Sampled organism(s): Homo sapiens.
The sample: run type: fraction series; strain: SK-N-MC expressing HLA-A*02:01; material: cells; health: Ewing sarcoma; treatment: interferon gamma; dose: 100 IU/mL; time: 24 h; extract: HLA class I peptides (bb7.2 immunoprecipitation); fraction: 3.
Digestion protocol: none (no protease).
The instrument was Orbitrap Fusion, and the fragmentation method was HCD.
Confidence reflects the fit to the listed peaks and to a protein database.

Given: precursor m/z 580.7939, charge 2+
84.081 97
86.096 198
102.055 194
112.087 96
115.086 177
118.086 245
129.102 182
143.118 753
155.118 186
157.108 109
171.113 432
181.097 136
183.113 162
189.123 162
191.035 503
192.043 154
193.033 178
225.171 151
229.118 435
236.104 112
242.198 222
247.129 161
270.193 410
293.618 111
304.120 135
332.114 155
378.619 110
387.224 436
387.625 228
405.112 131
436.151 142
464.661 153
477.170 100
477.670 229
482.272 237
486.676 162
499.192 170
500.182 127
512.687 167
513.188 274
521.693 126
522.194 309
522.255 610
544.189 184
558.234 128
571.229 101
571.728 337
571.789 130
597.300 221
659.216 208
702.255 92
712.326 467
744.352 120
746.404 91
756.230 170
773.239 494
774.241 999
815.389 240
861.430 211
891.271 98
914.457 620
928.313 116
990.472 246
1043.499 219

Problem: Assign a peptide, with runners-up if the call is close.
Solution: GLEDSKANVEV
Probability: 99%

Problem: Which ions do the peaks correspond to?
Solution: y(1)+ (118.09); y(2)+ (247.13); y(7)+ (746.40); y(8)+ (861.43); y(9)+ (990.47); b(2)+ (171.11); b(8)+ (815.39); b(9)+ (914.46); b(10)+ (1043.50); b(10)++ (522.26); y(2)-H2O+ (229.12); a(2)+ (143.12); prec-H2O++ (571.79); imm(K-NH3) (84.08); imm(L/I) (86.10); imm(E) (102.06)

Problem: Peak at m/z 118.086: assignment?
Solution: m/z 118.086 corresponds to y(1)+, i.e. the last residue (V), charge 1+.

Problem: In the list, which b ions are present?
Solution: b2, b8, b9 and b10.

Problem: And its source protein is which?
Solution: Zinc finger homeobox protein 4 (ZFHX4, Q86UP3), residues 1288 to 1298.

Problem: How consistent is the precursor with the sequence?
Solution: The deviation from the calculated m/z of 580.7933 is +1.0 ppm.